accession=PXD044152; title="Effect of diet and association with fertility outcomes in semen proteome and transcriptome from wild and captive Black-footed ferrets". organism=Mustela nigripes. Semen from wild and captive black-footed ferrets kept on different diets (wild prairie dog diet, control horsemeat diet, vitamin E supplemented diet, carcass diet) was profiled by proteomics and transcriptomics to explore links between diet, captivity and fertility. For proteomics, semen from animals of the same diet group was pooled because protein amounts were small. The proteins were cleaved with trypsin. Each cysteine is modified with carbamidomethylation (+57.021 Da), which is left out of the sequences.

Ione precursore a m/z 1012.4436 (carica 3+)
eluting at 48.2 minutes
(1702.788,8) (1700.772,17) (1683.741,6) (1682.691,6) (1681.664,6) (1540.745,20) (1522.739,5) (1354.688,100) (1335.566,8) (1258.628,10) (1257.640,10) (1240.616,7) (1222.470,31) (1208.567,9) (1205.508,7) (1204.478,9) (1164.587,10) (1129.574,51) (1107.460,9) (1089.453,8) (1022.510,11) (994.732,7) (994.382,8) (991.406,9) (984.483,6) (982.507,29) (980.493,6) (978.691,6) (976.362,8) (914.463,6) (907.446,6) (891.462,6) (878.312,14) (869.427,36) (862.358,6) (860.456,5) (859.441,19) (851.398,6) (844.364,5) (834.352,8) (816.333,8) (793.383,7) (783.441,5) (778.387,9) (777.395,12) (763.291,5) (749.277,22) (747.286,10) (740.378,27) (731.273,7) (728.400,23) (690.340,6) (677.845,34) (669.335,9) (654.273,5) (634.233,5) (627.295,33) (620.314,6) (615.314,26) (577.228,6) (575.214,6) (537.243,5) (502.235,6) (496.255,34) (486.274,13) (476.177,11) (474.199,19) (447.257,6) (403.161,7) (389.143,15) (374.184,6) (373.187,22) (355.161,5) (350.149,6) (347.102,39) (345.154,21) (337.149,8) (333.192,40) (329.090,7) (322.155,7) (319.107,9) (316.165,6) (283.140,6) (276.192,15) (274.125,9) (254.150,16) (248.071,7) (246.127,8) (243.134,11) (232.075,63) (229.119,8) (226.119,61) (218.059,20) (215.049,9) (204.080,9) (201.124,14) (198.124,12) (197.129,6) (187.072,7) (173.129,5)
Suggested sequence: ACIEN[Deamidated]GTSCIDICGEPQFLELMYWK - strong
PTMs: deamidation on N5; Elemental formula: C132H199N31O43S4; Theoretical neutral mass: 3034.3221 Da; Precursor mass error: -4.3 ppm; Bond coverage: 17 of 24; Order taken from the database: A1-C2, N5-T7, S8-I10, G14-E15, W24-K25
Peak annotations:
- 187.072: int GE
- 198.124: int PQ-CO
- 201.124: int ID-CO
- 204.080: a2
- 218.059: int CG
- 226.119: int PQ
- 229.119: int ID
- 232.075: b2
- 243.134: int IE
- 248.071: int SC
- 316.165: y2-NH3
- 322.155: int YW-CO
- 329.090: int CGE-H2O
- 333.192: y2
- 337.149: int EPQ-H2O
- 345.154: b3
- 347.102: int CGE
- 350.149: int YW
- 355.161: int EPQ
- 373.187: int PQF
- 403.161: int CIE
- 474.199: b4
- 486.274: int PQFL
- 496.255: y3
- 502.235: int CIDI
- 615.314: int PQFLE
- 620.314: y9-H2O++
- 627.295: y4
- 669.335: y10-NH3++
- 677.845: y10++
- 728.400: int PQFLEL
- 740.378: y5
- 747.286: b7
- 816.333: b8-H2O
- 851.398: y6-H2O
- 869.427: y6
- 907.446: y14++
- 976.362: b9-H2O
- 982.507: y7
- 1089.453: b10-H2O
- 1107.460: b10
- 1129.574: y8
- 1204.478: b11-H2O
- 1222.470: b11
- 1240.616: y9-NH3
- 1257.640: y9
- 1335.566: b12
- 1354.688: y10
- 1522.739: y12-H2O
- 1540.745: y12
- 1681.664: b15
- 1683.741: y13-NH3
- 1700.772: y13